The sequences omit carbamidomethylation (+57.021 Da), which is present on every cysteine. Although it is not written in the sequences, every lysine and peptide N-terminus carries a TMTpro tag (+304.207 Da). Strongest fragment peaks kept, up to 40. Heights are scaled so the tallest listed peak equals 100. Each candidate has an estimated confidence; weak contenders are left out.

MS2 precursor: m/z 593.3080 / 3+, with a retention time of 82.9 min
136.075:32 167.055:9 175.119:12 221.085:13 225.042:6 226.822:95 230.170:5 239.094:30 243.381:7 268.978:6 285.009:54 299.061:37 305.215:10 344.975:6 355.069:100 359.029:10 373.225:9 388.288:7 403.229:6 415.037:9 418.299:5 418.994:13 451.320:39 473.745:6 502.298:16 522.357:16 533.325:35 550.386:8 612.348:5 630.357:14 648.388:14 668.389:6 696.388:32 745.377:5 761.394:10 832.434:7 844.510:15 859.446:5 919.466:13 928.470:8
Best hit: LDYYSAMQVLDR [99%]
Modifications: only the fixed ones; Calculated mass: 1776.9041 Da; Precursor error: -1.1 ppm; Matched intensity: 30%; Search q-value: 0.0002
What each peak is: 175.119 -> y1; 403.229 -> y3; 502.298 -> y4; 630.357 -> y5; 761.394 -> y6; 832.434 -> y7; 919.466 -> y8; 418.299 -> b1; 533.325 -> b2; 696.388 -> b3; 859.446 -> b4; 612.348 -> y5-18; 928.470 -> b5-18; 668.389 -> a3; 136.075 -> Imm-Y; 305.215 -> cleaved tag

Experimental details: Digestion protease: trypsin. The instrument in this experiment was Orbitrap Fusion Lumos.